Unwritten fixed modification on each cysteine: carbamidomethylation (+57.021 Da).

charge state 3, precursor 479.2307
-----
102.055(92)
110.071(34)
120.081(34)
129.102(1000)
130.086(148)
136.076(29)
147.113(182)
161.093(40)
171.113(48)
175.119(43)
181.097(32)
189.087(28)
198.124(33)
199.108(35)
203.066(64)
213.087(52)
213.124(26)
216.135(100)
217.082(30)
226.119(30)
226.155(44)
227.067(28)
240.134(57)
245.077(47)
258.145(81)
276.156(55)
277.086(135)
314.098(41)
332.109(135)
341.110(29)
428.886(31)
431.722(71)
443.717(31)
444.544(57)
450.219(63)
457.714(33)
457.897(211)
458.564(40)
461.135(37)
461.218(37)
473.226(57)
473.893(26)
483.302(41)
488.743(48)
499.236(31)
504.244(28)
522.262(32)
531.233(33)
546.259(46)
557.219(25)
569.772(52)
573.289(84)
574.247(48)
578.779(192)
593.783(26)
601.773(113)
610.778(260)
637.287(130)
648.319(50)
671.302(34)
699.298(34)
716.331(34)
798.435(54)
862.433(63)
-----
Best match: SKEDNPKDM(ox)VEK
Estimated probability: 0.99
Modifications: oxidation on M9
Calculated mass: 1434.6661 Da
Backbone bonds with an ion: 11 of 11
Neutral mass: 1434.670 Da
Order not fixed by the main ion series: none
Annotation: 147.113 y1 | 276.156 y2 | 522.262 y4 | 637.287 y5 | 862.433 y7 | 431.722 y7++ | 488.743 y8++ | 546.259 y9++ | 610.778 y10++ | 450.219 y11+++ | 216.135 b2 | 574.247 b5 | 671.302 b6 | 457.714 b8++ | 531.233 b9++ | 129.102 y1-H2O | 130.086 y1-NH3 | 258.145 y2-H2O | 504.244 y4-H2O | 573.289 y5-CH4SO | 798.435 y7-CH4SO | 578.779 y10-CH4SO++ | 601.773 y10-H2O++ | 198.124 b2-H2O | 199.108 b2-NH3 | 557.219 b5-NH3 | 457.897 precursor-CH4SO+++ | 473.226 precursor-H2O+++ | 716.331 PKDM(ox)VE internal | 102.055 Imm-E

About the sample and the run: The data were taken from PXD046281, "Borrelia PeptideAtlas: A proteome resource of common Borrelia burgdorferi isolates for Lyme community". Derived from Borreliella burgdorferi. The sample: run type: fraction series; strain: B31-5A4; extract: total proteome, high pH reversed-phase fractionation; fraction: fraction 7.